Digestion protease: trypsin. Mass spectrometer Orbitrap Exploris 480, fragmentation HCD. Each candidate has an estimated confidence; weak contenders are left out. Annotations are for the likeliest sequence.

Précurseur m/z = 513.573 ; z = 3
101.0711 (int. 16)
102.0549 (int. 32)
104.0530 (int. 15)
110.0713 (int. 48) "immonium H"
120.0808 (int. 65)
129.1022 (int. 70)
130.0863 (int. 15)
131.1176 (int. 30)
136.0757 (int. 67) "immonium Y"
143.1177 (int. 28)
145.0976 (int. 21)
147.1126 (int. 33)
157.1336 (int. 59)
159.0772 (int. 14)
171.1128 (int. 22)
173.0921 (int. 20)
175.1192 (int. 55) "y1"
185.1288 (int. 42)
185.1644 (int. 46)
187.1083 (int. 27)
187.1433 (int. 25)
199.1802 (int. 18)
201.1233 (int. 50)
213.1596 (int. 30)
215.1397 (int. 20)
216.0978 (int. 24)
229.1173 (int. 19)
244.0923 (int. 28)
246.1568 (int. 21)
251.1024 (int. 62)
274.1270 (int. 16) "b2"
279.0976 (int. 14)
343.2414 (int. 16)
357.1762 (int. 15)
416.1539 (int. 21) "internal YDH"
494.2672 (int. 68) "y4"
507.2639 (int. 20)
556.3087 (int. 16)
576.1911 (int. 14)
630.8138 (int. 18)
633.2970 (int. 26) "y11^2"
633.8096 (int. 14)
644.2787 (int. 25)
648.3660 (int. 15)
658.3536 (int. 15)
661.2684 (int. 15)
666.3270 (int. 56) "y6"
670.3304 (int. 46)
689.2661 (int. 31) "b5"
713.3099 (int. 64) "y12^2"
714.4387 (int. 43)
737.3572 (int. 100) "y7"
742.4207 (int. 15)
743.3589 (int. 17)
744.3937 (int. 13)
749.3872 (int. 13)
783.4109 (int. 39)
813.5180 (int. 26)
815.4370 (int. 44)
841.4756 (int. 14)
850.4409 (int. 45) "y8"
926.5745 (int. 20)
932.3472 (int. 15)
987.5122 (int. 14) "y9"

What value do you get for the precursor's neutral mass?
1537.697 Da, which is the difference m/z − 1.00728 multiplied by 3.

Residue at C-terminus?
Arginine, symbol R.

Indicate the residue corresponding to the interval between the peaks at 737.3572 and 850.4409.
For a gap of 113.0837, the match is leucine or isoleucine (L/I), with residue mass 113.0841.

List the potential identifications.
  IC(cam)YDHLAGDYGVR - almost certain
Probable second peptide in the scan: NELYNFAR, 2+, precursor 513.76. Ions: 244.0923 b2 | 246.1568 y2 | 357.1762 b3 | 507.2639 y4 | 670.3304 y5 | 783.4109 y6